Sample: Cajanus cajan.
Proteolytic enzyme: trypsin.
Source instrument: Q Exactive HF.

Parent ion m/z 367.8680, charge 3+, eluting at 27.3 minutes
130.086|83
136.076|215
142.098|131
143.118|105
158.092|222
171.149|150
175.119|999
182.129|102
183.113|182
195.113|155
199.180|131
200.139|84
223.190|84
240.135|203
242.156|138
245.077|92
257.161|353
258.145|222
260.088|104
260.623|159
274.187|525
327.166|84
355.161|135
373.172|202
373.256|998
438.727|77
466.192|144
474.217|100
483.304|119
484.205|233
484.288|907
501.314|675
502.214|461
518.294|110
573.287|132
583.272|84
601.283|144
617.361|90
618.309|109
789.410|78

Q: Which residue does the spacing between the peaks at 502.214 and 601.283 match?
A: Gap of 99.069 observed, consistent with residue mass 99.068 for valine (V).

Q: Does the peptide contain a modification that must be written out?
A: Modifications to report: none.

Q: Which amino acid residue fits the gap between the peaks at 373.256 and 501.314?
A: gap=128.058; residue=glutamine (Q); residue mass=128.059

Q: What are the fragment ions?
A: 158.092 (y1-NH3+), 175.119 (y1+), 240.135 (b2-H2O+), 245.077 (internal ED), 257.161 (y2-NH3+), 258.145 (b2+), 274.187 (y2+), 355.161 (b3-H2O+), 373.172 (b3+), 373.256 (y3+), 474.217 (a4+), 483.304 (y4-H2O+), 484.205 (b4-H2O+), 484.288 (y4-NH3+), 501.314 (y4+), 502.214 (b4+), 573.287 (a5+), 583.272 (b5-H2O+), 601.283 (b5+)

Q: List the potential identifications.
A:
* KEDEVQVVR: strong, 95%

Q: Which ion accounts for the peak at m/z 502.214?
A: The ion b4+ accounts for m/z 502.214: the first 4 residues (KEDE), charge 1+.

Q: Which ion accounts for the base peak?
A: m/z 175.119 = y1+; the last residue (R), charge 1+.

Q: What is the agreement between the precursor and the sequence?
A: The calculated m/z comes out at 367.8681, for an error of -0.4 ppm.